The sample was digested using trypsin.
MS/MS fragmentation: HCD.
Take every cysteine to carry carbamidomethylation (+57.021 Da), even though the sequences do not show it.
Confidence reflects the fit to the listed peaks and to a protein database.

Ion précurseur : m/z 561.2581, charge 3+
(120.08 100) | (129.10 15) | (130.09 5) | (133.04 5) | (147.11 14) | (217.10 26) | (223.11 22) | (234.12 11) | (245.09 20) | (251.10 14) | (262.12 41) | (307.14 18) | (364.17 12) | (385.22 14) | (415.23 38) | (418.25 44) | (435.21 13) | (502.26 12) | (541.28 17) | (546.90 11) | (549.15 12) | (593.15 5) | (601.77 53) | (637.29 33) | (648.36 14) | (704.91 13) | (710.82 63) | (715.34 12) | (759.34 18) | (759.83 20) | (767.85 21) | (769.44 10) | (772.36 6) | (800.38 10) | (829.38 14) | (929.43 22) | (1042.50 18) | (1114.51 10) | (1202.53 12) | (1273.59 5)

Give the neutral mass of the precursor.
The expression (m/z − 1.00728) × 3 evaluates to 1680.752 Da.

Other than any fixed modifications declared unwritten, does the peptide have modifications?
No, none.

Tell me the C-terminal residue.
Lysine, K.

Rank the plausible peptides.
- FNFACLEAREHCK | 0.99

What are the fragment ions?
120.08 = imm(F) | 129.10 = y1-H2O | 130.09 = y1-NH3 | 133.04 = imm(C(cam)) | 147.11 = y1 | 234.12 = a2 | 245.09 = b2-NH3 | 262.12 = b2 | 307.14 = y2 | 601.77 = y9 2+ | 637.29 = y10 2+ | 710.82 = y11 2+ | 767.85 = y12 2+ | 800.38 = y6 | 929.43 = y7 | 1042.50 = y8 | 1202.53 = y9 | 1273.59 = y10

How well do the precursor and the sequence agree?
From the calculated m/z, 561.2573, an error of +1.4 ppm follows.

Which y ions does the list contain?
y1, y2, y6, y7, y8, y9, y10, y11 and y12.